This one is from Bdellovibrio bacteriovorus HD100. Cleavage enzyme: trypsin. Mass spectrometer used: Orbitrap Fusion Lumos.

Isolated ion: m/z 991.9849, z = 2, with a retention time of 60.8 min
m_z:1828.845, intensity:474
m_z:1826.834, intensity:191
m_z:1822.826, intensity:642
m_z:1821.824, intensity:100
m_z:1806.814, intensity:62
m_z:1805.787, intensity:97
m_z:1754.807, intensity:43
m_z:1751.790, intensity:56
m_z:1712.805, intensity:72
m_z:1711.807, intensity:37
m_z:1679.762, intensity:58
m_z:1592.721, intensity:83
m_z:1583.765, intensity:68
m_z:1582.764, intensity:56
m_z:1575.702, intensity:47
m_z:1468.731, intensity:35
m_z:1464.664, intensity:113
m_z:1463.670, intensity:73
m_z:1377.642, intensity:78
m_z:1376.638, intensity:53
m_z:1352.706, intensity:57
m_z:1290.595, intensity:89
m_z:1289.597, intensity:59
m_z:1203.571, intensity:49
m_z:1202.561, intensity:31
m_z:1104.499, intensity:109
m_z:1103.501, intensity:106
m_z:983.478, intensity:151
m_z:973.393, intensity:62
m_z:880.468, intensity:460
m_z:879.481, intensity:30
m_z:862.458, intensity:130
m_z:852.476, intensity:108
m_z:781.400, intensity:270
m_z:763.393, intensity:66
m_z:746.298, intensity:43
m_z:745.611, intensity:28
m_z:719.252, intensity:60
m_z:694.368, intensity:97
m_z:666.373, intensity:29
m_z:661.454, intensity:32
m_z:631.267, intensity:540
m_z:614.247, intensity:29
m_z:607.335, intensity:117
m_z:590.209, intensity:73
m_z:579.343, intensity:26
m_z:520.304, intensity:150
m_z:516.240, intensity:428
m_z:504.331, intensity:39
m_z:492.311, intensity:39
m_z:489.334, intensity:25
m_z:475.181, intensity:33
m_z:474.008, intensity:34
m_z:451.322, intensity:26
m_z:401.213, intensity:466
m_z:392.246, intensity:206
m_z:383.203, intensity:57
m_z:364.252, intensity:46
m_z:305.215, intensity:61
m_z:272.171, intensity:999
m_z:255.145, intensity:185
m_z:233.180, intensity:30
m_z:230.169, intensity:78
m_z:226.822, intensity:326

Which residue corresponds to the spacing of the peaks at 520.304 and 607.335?
The residue matching the gap of 87.031 is serine (S), residue mass 87.032.

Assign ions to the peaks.
y(2)-NH3+ 255.145; y(2)+ 272.171; whole tag 305.215; a(1)+ 364.252; y(3)-H2O+ 383.203; b(1)+ 392.246; y(3)+ 401.213; internal PFDD 475.181; a(2)+ 492.311; y(4)+ 516.240; b(2)+ 520.304; a(3)+ 579.343; internal PFDDD 590.209; b(3)+ 607.335; y(5)-NH3+ 614.247; y(5)+ 631.267; a(4)+ 666.373; b(4)+ 694.368; internal PFDDDE 719.252; y(6)+ 746.298; b(5)-H2O+ 763.393; b(5)+ 781.400; a(6)+ 852.476; b(6)-H2O+ 862.458; b(6)+ 880.468; y(8)-NH3+ 973.393; precursor-NH3++ 983.478; y(9)+ 1103.501; y(9)+ 13C 1104.499; y(10)+ 1202.561; y(11)+ 1289.597; y(11)+ 13C 1290.595; b(10)+ 1352.706; y(12)+ 1376.638; y(12)+ 13C 1377.642; y(13)+ 1463.670; y(13)+ 13C 1464.664; b(12)+ 1582.764; b(12)+ 13C 1583.765; b(13)+ 1711.807; b(13)+ 13C 1712.805

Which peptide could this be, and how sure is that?
(tmtpro)-SQSSSVIPFDDDEPR [99%]

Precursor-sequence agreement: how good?
Error -0.1 ppm vs. calculated m/z 991.9850.

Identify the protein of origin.
Methyl accepting chemotaxis protein (Bd1872, Q6MLY1), residues 199 to 213.

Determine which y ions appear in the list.
y2, y3, y4, y5, y6, y9, y10, y11, y12 and y13.

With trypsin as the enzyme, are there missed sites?
Missed sites: 0.